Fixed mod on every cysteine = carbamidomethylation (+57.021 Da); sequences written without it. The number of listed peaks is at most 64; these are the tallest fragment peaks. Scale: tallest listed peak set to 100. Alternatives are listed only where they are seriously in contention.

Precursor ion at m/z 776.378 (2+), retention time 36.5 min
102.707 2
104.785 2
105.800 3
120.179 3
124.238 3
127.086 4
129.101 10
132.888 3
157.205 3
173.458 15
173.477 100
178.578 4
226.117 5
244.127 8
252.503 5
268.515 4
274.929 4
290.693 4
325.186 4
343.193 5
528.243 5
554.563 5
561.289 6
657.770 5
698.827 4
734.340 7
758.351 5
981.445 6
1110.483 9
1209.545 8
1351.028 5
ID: DKVVEEYQGVEEK (prob. 90%)
PTMs: none | Calculated monoisotopic mass: 1550.7464 Da | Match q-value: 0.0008 | Protein match: Serine beta-lactamase mitochondrial isoform X1 (ROHU_021114, A0A498MZD1) | Protein's organism: Labeo rohita | Measured neutral mass: 1550.741 Da | Stretches of unproven order: D1-K2, E6-Q8, G9-K13
Explained peaks: 129.101 -> y1-H2O, 1110.483 -> y9, 1209.545 -> y10, 244.127 -> b2, 561.289 -> y5, 981.445 -> y8, 226.117 -> b2-H2O, 343.193 -> b3, 325.186 -> b3-H2O

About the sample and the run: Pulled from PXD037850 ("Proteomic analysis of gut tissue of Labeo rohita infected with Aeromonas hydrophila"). This one is from Labeo rohita. Recorded for this sample: material: intestine tissue; treatment: vehicle (PBS injection); time: 48 hours post infection. The protease used was trypsin. Setup: Orbitrap Fusion, HCD.